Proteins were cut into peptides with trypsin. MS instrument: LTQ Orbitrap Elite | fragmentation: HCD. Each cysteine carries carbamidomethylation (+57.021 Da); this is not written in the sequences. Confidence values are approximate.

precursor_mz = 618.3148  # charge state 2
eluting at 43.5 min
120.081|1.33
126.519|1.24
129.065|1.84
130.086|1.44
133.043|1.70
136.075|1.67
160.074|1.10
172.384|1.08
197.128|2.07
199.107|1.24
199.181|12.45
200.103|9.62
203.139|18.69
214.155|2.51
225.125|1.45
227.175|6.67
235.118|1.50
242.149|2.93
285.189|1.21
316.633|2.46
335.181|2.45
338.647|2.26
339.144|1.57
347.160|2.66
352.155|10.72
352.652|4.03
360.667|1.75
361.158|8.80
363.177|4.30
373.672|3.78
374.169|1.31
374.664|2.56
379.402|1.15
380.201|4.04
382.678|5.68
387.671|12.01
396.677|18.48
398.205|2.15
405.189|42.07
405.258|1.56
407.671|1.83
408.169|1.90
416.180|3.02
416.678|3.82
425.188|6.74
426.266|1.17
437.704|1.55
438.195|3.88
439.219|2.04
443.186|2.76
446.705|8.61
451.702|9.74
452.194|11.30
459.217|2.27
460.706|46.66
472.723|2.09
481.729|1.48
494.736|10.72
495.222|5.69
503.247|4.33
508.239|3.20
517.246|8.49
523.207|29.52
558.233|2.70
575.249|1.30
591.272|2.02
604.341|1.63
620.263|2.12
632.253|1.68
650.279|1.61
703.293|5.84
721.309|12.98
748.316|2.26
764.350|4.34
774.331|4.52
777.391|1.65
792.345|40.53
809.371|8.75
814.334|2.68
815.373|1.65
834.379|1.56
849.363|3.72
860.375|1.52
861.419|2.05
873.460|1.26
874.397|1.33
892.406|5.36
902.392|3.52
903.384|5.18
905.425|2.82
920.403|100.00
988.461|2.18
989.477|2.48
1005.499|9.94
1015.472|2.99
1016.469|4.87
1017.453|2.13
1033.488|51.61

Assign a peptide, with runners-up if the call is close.
AGPHCPTAQLIA (prob. 0.99)

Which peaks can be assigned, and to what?
920.403 = b9 | 1033.488 = b10 | 460.706 = b9++ | 792.345 = b8 | 523.207 = b5 | 203.139 = y2 | 396.677 = b8++ | 721.309 = b7 | 199.181 = internal LI-CO | 387.671 = b8-H2O++ | 452.194 = b9-NH3++ | 352.155 = b7-H2O++ | 1005.499 = a10 | 451.702 = b9-H2O++ | 200.103 = internal AQ | 361.158 = b7++ | 517.246 = b10++ | 227.175 = internal LI | 703.293 = b7-H2O | 892.406 = a9 | 903.384 = b9-NH3 | 1016.469 = b10-NH3 | 774.331 = b8-H2O | 764.350 = a8 | 363.177 = b4 | 902.392 = b9-H2O | 508.239 = b10-H2O++ | 1015.472 = b10-H2O | 242.149 = internal QL | 214.155 = internal QL-CO | 335.181 = a4 | 398.205 = internal PTAQ | 620.263 = b6 | 129.065 = b2 | 133.043 = C(cam) immonium | 235.118 = internal PH | 199.107 = internal PT